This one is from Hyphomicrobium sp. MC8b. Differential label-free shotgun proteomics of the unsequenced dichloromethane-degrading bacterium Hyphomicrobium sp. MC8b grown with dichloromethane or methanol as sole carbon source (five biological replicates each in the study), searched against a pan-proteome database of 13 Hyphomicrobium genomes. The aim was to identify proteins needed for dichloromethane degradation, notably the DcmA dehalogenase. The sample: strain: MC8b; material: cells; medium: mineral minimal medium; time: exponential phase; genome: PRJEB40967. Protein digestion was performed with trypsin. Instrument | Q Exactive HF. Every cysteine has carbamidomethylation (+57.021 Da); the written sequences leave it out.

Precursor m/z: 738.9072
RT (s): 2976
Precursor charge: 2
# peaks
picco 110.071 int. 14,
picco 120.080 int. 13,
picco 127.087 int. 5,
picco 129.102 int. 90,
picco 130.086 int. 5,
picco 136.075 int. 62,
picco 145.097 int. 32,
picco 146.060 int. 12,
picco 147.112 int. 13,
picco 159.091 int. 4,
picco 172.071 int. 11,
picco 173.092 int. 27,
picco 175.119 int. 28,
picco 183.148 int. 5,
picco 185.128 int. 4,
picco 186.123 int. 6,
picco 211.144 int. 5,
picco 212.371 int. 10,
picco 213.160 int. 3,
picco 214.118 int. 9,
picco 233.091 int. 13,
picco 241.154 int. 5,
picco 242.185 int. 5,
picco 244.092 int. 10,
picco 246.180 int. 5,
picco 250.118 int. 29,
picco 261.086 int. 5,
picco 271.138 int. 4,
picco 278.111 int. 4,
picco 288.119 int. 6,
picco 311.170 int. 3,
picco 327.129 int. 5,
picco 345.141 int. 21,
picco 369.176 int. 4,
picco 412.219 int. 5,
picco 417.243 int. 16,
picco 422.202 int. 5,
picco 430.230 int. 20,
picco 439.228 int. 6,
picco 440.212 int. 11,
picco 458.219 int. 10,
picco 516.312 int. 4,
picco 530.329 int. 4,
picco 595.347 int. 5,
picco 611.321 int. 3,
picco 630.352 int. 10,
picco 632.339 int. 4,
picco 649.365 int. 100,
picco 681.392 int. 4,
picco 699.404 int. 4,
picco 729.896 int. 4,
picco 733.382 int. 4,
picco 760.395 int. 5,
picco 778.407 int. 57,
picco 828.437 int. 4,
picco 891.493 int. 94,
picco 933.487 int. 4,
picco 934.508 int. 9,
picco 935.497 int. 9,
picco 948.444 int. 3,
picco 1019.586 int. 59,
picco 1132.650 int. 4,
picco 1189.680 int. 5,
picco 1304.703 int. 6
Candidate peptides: not identified
Precursor neutral mass: 1475.800 Da